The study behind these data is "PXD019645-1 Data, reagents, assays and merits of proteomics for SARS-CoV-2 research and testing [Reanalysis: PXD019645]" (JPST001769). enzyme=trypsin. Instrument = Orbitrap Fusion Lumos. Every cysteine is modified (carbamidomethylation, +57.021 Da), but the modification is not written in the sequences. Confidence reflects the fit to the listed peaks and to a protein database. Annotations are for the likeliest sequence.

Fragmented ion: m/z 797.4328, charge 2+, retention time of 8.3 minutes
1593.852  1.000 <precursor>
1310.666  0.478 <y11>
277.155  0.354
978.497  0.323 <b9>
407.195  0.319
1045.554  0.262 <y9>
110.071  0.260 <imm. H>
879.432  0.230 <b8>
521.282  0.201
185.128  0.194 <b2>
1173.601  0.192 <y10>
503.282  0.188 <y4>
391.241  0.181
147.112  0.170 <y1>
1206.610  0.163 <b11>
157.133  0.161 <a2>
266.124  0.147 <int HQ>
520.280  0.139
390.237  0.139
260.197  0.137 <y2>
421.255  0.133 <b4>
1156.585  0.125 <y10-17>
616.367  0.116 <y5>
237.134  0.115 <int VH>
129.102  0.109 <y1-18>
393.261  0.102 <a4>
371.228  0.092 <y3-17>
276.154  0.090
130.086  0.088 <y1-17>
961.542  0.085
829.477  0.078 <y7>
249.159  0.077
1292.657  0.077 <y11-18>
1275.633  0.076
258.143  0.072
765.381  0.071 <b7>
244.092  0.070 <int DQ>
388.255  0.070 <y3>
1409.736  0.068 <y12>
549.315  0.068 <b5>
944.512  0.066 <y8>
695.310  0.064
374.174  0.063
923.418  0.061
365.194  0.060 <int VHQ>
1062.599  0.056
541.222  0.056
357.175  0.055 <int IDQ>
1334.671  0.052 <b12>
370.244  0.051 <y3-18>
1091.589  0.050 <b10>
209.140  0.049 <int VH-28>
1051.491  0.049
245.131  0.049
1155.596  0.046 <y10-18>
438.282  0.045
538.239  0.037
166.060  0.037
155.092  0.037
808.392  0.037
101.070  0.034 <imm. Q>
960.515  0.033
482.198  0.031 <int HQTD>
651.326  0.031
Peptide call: AIVHQTDNVIDQLK, probability 99%
Molecular formula: C69H116N20O23
Monoisotopic mass: 1592.8522 Da
Share of listed intensity explained: 71%
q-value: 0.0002
Measured neutral mass: 1592.851 Da